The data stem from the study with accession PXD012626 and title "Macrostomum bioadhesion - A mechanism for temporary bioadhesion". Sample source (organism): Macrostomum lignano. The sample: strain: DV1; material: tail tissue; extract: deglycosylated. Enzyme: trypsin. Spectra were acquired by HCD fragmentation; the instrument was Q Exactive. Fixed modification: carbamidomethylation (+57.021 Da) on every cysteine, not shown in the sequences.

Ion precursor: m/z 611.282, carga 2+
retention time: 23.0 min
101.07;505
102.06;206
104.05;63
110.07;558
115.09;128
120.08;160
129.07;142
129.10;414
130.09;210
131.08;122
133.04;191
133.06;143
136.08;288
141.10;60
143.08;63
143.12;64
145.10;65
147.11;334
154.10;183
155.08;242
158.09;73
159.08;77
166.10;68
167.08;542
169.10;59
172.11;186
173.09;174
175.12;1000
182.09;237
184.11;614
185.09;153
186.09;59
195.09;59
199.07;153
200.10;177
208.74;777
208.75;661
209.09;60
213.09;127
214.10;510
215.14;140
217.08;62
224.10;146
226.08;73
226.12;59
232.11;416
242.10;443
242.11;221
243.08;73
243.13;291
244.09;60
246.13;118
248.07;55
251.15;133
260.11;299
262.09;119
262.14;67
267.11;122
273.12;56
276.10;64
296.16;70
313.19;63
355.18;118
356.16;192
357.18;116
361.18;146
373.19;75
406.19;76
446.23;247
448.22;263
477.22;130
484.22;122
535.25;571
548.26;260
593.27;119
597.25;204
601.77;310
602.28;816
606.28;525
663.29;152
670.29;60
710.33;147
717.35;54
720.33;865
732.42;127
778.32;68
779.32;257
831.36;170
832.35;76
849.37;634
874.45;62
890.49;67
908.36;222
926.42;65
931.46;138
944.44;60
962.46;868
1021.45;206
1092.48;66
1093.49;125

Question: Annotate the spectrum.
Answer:
175.12 y1 +R
361.18 y3 +AD
448.22 y4 +S
535.25 y5 +S
606.28 y6 +A
720.33 y7 +N
849.37 y8 +E
962.46 y9 +L
1093.49 y10 +M
260.11 b2 +QM
373.19 b3 +L
158.09 y1-NH3
273.12 y2-NH3
831.36 y8-H2O
832.35 y8-NH3
944.44 y9-H2O
242.10 b2-H2O
243.08 b2-NH3
355.18 b3-H2O
356.16 b3-NH3
484.22 b4-H2O
670.29 b6-NH3
101.07 a1
232.11 a2
602.28 p-H2O(2+)
357.18 int LEN
102.06 immonium E
104.05 immonium M

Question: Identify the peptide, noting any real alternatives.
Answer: QMLENASSADR - very high, 99%

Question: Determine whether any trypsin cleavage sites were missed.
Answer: No.